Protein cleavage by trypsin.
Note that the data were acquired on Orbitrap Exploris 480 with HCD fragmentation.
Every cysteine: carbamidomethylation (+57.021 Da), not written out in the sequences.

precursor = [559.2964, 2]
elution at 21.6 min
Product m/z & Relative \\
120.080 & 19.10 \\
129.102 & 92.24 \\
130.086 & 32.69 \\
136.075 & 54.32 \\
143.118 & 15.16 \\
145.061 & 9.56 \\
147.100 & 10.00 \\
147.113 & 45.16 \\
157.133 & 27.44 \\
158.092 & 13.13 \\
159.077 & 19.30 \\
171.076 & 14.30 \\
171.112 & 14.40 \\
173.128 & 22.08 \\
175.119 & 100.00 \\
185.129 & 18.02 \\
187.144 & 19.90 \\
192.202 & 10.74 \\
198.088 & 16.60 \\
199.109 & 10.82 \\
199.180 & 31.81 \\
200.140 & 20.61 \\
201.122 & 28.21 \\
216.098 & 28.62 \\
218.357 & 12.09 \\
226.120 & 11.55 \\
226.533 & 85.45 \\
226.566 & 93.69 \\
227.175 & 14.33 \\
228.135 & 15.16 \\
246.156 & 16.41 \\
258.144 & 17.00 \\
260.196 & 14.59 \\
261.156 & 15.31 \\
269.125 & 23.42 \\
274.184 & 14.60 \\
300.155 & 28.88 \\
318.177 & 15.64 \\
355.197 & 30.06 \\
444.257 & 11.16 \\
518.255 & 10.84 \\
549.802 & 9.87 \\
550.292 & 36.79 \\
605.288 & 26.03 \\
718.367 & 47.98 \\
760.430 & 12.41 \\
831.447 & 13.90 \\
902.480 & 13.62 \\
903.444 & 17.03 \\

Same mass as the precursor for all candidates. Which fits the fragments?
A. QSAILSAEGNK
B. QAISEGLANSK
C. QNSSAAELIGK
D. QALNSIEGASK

Candidate A. The b and y ions that match come to 9 for A, 2 for B, 1 for C and 1 for D.

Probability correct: 99%
Annotation: 129.102 y1-H2O, 130.086 y1-NH3, 147.113 y1, 198.088 b2-H2O, 216.098 b2, 261.156 y2, 269.125 b3-H2O, 318.177 y3, 518.255 y5, 550.292 prec-H2O++, 605.288 y6, 718.367 y7, 831.447 y8, 902.480 y9